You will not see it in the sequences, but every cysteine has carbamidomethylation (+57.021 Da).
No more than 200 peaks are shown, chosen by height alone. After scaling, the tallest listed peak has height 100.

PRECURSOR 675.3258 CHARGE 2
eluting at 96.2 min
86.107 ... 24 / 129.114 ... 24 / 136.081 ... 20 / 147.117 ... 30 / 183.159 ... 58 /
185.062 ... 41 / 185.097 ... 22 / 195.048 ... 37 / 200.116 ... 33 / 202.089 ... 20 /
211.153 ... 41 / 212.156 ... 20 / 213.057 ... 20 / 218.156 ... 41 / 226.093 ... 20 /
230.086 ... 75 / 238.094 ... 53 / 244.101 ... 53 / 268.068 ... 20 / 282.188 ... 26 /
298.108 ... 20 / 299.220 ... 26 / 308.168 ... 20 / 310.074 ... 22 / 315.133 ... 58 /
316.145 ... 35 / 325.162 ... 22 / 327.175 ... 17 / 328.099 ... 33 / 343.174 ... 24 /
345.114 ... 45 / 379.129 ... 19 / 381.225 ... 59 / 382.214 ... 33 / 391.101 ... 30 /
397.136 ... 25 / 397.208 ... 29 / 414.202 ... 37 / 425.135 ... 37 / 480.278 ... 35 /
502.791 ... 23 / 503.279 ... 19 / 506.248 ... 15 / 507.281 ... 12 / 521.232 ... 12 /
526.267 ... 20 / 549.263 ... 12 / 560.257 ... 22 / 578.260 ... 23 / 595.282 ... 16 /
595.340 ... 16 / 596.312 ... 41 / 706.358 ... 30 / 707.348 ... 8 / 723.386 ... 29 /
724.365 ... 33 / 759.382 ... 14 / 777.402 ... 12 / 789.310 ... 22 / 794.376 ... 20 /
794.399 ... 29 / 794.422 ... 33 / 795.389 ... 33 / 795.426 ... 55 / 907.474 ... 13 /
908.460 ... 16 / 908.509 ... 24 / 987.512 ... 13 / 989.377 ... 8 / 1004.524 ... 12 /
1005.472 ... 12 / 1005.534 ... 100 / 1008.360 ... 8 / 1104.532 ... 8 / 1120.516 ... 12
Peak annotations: b2 at 230.086 | y3 at 381.225 | int. AQD at 315.133 | b3 at 345.114 | y2 at 218.156 | b4-NH3 at 425.135 | y4 at 480.278 | y7 isotope at 795.389 | b3-NH3 at 328.099 | y6-NH3 at 706.358 | y1 at 147.117 | y6 at 723.386 | y7 at 794.399 | int. PIA at 282.188 | int. QDV at 343.174 | y9++ at 502.791 | imm Y at 136.081 | a2 at 202.089 | b2-NH3 at 213.057 | y5 at 595.340 | y9-NH3 at 987.512 | y7-NH3 at 777.402
Proposed peptide: DNDPIAQDVYAK isolated at M+1
Conf.: 0.60
Alternatives: DNDPIAQ(deam)DVYAK, 0.25
Neutral mass: 1348.637 Da (M+1 peak)

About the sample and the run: Conditions of this sample: organism: Helicobacter pylori. The proteins had been digested by trypsin.